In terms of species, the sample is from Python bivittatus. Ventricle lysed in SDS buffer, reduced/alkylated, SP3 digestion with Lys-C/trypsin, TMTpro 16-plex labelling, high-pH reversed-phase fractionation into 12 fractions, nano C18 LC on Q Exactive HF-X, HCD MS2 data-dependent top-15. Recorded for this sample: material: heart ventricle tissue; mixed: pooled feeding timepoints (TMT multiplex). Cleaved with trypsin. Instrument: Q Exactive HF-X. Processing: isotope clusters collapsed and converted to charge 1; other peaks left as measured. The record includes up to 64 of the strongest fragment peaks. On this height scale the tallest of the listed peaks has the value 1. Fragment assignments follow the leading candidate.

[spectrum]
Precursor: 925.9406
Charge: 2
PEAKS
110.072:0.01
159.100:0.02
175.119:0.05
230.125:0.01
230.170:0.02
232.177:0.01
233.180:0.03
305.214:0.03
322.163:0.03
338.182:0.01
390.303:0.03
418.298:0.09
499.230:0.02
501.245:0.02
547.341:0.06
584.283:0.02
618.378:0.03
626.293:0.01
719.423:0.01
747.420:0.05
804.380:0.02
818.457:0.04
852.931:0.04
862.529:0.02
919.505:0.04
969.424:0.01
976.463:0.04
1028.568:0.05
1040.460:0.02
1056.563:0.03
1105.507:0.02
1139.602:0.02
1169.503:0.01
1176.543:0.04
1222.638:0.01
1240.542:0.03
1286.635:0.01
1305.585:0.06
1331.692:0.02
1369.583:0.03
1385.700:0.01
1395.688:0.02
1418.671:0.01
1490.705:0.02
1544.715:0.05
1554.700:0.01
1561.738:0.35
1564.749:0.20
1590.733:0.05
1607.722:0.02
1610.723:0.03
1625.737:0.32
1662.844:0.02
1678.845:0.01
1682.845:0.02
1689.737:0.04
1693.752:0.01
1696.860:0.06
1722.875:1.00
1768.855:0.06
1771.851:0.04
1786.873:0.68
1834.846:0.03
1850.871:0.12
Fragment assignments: 110.072 is H immonium, 175.119 is y1, 305.214 is tag ion, 338.182 is y2, 390.303 is a1, 418.298 is b1, 501.245 is y3, 547.341 is b2, 584.283 is y4-CH4SO, 618.378 is b3, 719.423 is a4, 747.420 is b4, 818.457 is b5, 919.505 is b6, 969.424 is y7-CH4SO, 1028.568 is a7, 1040.460 is y8-CH4SO, 1056.563 is b7, 1139.602 is b8-CH4SO, 1169.503 is y9-CH4SO, 1240.542 is y10-CH4SO, 1286.635 is b9-CH4SO, 1369.583 is y11-CH4SO, 1850.871 is parent
Likeliest peptide: [TMTpro]-LEAEATHM[Oxidation]M[Oxidation]YYR
Confidence in the match: high, 90%
Modifications: a TMTpro tag on the N-terminus, oxidation on M8 and oxidation on M9 | Chemical formula: C74[13C]7H124N18[15N]2O25S2 | Theoretical neutral mass: 1849.8663 Da | Intensity explained: 20% | Cleavages seen: 10 of 11 | Source protein: NADH dehydrogenase [ubiquinone] 1 beta subcomplex subunit 5, mitochondrial (NDUFB5, A0A9F2NAB5) | Location: 152-163 | Precursor neutral mass: 1849.867 Da | Order not shown by the fragments: none